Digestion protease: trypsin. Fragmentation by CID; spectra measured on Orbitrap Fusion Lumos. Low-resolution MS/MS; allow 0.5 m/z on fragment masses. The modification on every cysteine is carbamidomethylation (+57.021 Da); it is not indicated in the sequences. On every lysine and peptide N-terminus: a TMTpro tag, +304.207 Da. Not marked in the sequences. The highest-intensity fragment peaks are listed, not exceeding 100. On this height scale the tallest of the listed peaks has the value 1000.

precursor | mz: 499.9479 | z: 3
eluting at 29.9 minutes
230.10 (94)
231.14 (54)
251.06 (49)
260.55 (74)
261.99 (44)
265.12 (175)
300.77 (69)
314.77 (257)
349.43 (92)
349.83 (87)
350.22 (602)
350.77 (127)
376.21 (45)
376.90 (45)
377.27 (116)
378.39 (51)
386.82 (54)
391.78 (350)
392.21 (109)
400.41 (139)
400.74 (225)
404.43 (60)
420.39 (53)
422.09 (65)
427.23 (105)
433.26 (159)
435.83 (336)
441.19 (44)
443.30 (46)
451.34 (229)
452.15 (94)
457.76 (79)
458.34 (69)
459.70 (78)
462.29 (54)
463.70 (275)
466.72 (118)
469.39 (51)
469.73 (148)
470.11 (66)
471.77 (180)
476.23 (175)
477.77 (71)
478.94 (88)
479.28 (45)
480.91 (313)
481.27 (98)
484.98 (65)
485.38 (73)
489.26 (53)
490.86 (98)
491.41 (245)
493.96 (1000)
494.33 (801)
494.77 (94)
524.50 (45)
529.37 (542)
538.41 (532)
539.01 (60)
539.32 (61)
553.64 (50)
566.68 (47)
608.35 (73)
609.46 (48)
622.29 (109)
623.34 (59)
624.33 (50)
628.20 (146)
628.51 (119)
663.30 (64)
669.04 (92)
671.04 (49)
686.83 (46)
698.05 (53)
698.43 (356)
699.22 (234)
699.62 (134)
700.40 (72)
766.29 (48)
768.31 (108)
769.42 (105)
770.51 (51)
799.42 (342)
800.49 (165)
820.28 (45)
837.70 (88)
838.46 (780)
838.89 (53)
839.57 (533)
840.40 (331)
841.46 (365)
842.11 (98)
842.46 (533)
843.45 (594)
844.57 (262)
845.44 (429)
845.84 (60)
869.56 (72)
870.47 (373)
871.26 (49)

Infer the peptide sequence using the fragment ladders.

Precursor (3+) at m/z 499.9479: neutral mass 1496.822 Da.

y ladder from the C-terminus, baseline water + proton = 19.018:
y1 451.34: +432.32 = K(+304.21)
y2 538.41: +87.07 = S
y3 698.43: +160.02 = C(+57.02)
y4 799.42: +100.99 = T
y5 870.47: +71.05 = A
What is left from the last y ion to MH+: 627.36 = a gap that may be C(+57.02) + Y, or H + W, after taking off the terminal +304.21 (this step gives no order)

b series read N-terminus first; origin at a proton (1.007):
b1 392.21: +391.20 = S with the terminal +304.21
b2 529.37: +137.16 = H
b3 628.51: +99.14 = V

Spectrum assigned to SHVATCSK (calc. 1496.827 Da).

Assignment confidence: high
Assigned peaks: y1 +K (451.34), y2 +S (538.41), y3 +C (698.43), y4 +T (799.42), y4^2+ (400.41), y5 +A (870.47), y5^2+ (435.83), y6^2+ +V (485.38), b1 +S (392.21), b2 +H (529.37), b2^2+ (265.12), b3 +V (628.51), b3^2+ (314.77), b4^2+ +A (350.22), b6^2+ +TC (480.91), b6-18^2+ (471.77), prec-18^3+ (493.96), y1 13C (452.15)